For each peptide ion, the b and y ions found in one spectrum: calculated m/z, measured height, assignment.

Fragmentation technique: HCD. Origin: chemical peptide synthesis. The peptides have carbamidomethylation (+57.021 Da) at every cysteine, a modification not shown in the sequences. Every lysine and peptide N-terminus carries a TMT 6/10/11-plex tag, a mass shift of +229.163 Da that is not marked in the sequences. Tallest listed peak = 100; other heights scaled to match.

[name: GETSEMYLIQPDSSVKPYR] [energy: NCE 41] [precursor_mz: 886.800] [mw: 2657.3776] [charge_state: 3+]
m/e	I(rel) (%)	label
175.12	21	y1
287.19	8	b1
338.18	2	y2
396.75	3	y4++
416.23	20	b2
435.24	25	y3
446.28	1	y5++
489.80	2	y6++
517.28	15	b3
533.32	29	y7++
590.83	1	y8++
604.31	17	b4
639.36	12	y9++
733.36	100	b5
792.49	4	y4
816.47	1	y12++
864.40	87	b6
891.56	3	y5
978.59	2	y6
1027.46	44	b7
1065.63	20	y7
1140.54	13	b8
1180.65	3	y8
1253.63	2	b9
1277.71	13	y9
1405.76	1	y10

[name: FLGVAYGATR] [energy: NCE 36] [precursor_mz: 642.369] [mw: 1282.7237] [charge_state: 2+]
m/e	I(rel) (%)	label
175.12	52	y1
377.24	67	b1
490.32	34	b2
547.34	61	b3
567.29	10	y5
638.33	22	y6
646.41	80	b4
717.45	100	b5
794.42	74	y8
880.51	27	b6
907.50	91	y9
937.53	49	b7
1008.57	26	b8
1109.62	29	b9

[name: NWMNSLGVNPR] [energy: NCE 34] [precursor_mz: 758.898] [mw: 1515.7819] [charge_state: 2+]
m/e	I(rel) (%)	label
175.12	21	y1
272.17	64	y2
344.21	100	b1
386.21	14	y3
485.28	5	y4
530.29	42	b2
542.30	22	y5
655.39	13	y6
661.33	28	b3
742.42	19	y7
775.38	25	b4
856.46	29	y8
862.41	21	b5
975.49	15	b6
987.50	33	y9
1032.51	35	b7
1131.58	20	b8
1173.58	31	y10
1245.62	24	b9

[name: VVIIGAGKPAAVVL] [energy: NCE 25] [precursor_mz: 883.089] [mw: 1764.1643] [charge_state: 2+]
m/e	I(rel) (%)	label
329.24	22	b1
330.24	2	y3
428.31	22	b2
541.39	27	b3
569.37	15	y6
598.91	27	b8++
654.48	27	b4
682.96	11	b10++
711.50	7	b5
718.47	30	b11++
718.97	15	y13++
768.01	94	b12++
782.53	10	b6
817.54	100	b13++
839.56	3	b7
926.62	2	y7
983.65	8	y8
1054.68	4	y9
1111.70	16	y10
1196.81	10	b8
1224.79	8	y11
1337.87	6	y12
1436.94	5	y13

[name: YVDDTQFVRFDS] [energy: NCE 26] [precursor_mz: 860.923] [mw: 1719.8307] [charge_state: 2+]
m/e	I(rel) (%)	label
393.23	12	b1
492.30	7	b2
524.25	4	y4
607.33	35	b3
623.31	2	y5
677.35	15	b9++
722.36	51	b4
750.89	5	b10++
770.38	3	y6
808.40	100	b11++
823.40	5	b5
898.44	3	y7
951.46	13	b6
999.49	47	y8
1098.53	8	b7
1114.52	27	y9
1197.60	8	b8
1229.54	8	y10
1328.61	11	y11

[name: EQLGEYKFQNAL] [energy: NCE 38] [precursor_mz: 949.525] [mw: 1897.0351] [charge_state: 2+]
m/e	I(rel) (%)	label
203.14	3	y2
317.18	3	y3
359.21	98	b1
445.24	2	y4
487.27	100	b2
600.36	47	b3
653.87	65	b7++
657.38	24	b4
727.41	38	b8++
786.42	50	b5
791.44	55	b9++
848.46	82	b10++
883.98	26	b11++
1112.63	16	y7
1241.67	5	y8
1298.69	22	y9
1306.74	4	b7
1411.78	8	y10
1539.84	8	y11

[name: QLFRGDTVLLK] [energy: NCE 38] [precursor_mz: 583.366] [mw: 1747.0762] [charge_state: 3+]
m/e	I(rel) (%)	label
120.08	5	immonium F
245.18	1	y2++
301.73	1	y3++
358.23	12	b1
376.28	48	y1
387.74	13	b4++
416.26	2	b5++
471.31	13	b2
473.77	100	b6++
489.36	43	y2
524.29	12	b7++
565.86	2	y8++
573.83	11	b8++
602.44	31	y3
618.38	8	b3
630.37	13	b9++
639.39	2	y9++
686.91	6	b10++
695.93	10	y10++
701.51	6	y4
774.48	2	b4
802.56	17	y5
946.53	2	b6
974.61	4	y7
1146.65	2	b8
1259.73	2	b9

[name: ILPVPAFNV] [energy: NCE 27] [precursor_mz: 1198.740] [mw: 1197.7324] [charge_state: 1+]
m/e	I(rel) (%)	label
343.25	13	b1
456.34	55	b2
547.29	32	y5
553.39	7	b3
652.46	100	b4
743.41	22	y7
820.55	12	b6
856.49	16	y8
967.62	8	b7
1081.66	10	b8

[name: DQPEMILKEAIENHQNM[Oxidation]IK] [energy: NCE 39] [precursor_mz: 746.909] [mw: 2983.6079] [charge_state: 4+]
m/e	I(rel) (%)	label
345.20	39	b1
376.28	100	y1
439.75	3	y5++
473.26	42	b2
489.36	52	y2
508.28	16	y6++
565.30	10	y7++
636.40	16	y3
681.39	6	y13+++
699.35	26	b4
703.05	35	b14+++
707.41	32	b8++
745.73	48	b15+++
750.44	45	y4
771.93	39	b9++
783.75	19	b16+++
807.45	48	b10++
830.39	23	b5
832.76	10	b17+++
838.13	3	y17+++
863.99	39	b11++
878.50	16	y5
928.52	65	b12++
943.48	26	b6
985.54	97	b13++
1054.07	19	b14++
1056.56	6	b7

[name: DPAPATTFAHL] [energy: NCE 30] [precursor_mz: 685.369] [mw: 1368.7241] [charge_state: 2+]
m/e	I(rel) (%)	label
269.16	100	y2
340.20	21	y3
345.20	48	b1
429.23	2	y8++
442.25	6	b2
487.27	7	y4
513.29	26	b3
588.31	5	y5
610.34	1	b4
619.82	49	b10++
681.38	11	b5
689.36	3	y6
782.42	10	b6
857.45	6	y8
883.47	18	b7
1025.54	13	y10
1030.54	24	b8
1101.58	73	b9